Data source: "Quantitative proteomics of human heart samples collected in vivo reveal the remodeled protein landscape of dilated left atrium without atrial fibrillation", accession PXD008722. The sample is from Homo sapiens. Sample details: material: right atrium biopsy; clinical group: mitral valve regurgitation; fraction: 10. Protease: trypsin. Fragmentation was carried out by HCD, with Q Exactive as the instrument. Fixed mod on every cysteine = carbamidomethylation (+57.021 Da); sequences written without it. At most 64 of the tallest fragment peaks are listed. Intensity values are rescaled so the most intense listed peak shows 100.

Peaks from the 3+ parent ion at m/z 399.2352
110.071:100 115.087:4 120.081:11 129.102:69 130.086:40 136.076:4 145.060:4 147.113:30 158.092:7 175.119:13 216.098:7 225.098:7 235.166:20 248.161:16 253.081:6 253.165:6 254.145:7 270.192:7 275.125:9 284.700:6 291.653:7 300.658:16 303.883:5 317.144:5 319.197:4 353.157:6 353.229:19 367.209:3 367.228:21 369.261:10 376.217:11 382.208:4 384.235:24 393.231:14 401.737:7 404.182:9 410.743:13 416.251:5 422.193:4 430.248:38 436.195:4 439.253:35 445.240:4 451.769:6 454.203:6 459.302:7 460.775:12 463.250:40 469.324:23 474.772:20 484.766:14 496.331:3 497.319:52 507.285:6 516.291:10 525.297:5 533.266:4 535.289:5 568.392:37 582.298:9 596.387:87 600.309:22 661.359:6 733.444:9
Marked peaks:
110.071  imm H
129.102  y1-H2O
130.086  y1-NH3
145.060  internal SG
147.113  y1
216.098  internal SGA
225.098  internal HS
248.161  y2
253.165  b2-NH3
270.192  b2
291.653  y6-H2O(2+)
300.658  y6(2+)
317.144  internal SGAT
319.197  y3
353.157  internal HSGA
367.209  b3-NH3
367.228  b6(2+)
376.217  y4
384.235  b3
393.231  prec-H2O(3+)
401.737  b7-H2O(2+)
410.743  b7(2+)
430.248  b8-H2O(2+)
439.253  b8(2+)
445.240  y5-H2O
463.250  y5
469.324  a4
474.772  b9(2+)
497.319  b4
516.291  b10-H2O(2+)
525.297  b10(2+)
568.392  a5
582.298  y6-H2O
596.387  b5
600.309  y6
733.444  b6
Possible identities:
1. LRNLVHSGATK [99%]
Precursor mass error: +0.4 ppm
Intensity explained: 79%
Bond coverage: 9 of 10
Neutral mass: 1194.684 Da
Stretches of unproven order: L1-R2